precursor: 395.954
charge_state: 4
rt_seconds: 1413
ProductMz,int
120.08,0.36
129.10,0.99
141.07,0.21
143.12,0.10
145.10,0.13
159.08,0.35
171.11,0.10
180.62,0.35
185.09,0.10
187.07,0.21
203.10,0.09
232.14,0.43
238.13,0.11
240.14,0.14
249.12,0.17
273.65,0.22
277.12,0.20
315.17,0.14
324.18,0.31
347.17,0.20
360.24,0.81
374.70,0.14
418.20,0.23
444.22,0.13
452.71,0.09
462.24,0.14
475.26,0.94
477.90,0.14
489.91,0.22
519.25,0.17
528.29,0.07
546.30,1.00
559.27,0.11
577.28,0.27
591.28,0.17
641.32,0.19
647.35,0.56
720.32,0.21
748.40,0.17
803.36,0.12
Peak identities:
mz,ion
360.24,y3
180.62,y3 2+
475.26,y4
238.13,y4 2+
546.30,y5
273.65,y5 2+
647.35,y6
324.18,y6 2+
748.40,y7
374.70,y7 2+
577.28,y10 2+
641.32,y11 2+
489.91,y13 3+
171.11,b2
129.10,y1-H2O
528.29,y5-H2O
315.17,y6-H2O 2+
143.12,a2
159.08,internal GE-CO
185.09,internal TT-H2O
187.07,internal GE
203.10,internal TT
249.12,internal FE-CO
277.12,internal FE
462.24,internal GEKF
120.08,imm F
Matches:
* LGEKFEETTADGRK (99%)
PTMs: none
Elemental formula: C67H109N19O25
Theoretical neutral mass: 1579.7842 Da
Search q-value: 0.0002
Protein match: Fatty acid-binding protein 5 (FABP5, P55052)
Species: Bos taurus
Neutral mass: 1579.787 Da
Order not shown by the fragments: F5-E7, G12-K14

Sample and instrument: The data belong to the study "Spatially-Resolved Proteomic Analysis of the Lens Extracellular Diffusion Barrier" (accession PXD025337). Organism: Bos taurus. The study characterises proteins that may form the extracellular diffusion barrier in the bovine lens. Three regions of the lens cortex, defined by dye penetration, were isolated by laser capture microdissection. Soluble and insoluble protein fractions from each region were compared by quantitative proteomics. The sample: material: lens cortex (laser capture microdissected). Proteolysis: trypsin. MS2 spectra: HCD, acquired on Q Exactive Plus.